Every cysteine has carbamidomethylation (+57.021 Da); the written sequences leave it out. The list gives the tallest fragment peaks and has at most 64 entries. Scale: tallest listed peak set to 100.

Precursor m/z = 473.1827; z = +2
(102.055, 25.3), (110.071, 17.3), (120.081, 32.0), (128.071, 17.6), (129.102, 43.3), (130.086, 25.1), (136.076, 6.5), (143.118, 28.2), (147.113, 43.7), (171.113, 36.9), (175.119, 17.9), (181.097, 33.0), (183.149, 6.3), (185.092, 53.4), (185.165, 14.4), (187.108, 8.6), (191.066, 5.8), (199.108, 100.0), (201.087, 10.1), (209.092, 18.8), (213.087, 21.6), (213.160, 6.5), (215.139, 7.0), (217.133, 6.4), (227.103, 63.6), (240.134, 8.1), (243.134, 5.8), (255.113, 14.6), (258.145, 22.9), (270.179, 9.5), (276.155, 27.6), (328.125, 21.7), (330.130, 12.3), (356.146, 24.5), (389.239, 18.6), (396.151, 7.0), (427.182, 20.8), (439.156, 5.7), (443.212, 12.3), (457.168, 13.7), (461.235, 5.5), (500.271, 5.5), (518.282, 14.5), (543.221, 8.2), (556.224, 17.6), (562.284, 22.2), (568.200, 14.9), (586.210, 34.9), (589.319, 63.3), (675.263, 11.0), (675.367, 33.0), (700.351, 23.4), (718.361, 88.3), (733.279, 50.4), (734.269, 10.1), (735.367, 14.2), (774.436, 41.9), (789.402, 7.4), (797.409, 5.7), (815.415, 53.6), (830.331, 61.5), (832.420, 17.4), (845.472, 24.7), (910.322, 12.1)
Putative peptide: DPFEEHGD
ID confidence: high
Modifications: none | Error: -0.4 ppm | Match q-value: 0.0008 | From protein: Protein PsbN (psbN, Q3C1K1) | Residues the ladder does not order: G7-D8
Peak annotations: 102.055 imm. E | 110.071 imm. H | 120.081 imm. F | 185.092 a2 | 191.066 y2 | 213.087 b2 | 328.125 y3 | 396.151 int(EEH) | 439.156 y4-H2O | 457.168 y4 | 543.221 int(FEEH) | 568.200 y5-H2O | 586.210 y5 | 733.279 y6 | 830.331 y7

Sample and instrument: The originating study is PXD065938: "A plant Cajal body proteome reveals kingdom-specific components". organism=Nicotiana benthamiana. Sample details: material: leaf nuclear fractions and isolated Cajal bodies; extract: fluorescence-activated sorted nuclei and particles, crosslink reversed; method: label-free, Orbitrap Exploris 480, top20 HCD; pooled peak list. Peptides were generated by digestion with trypsin. Peaks come from MaxQuant's processed lists, in which most multiply charged fragments are given as 1+.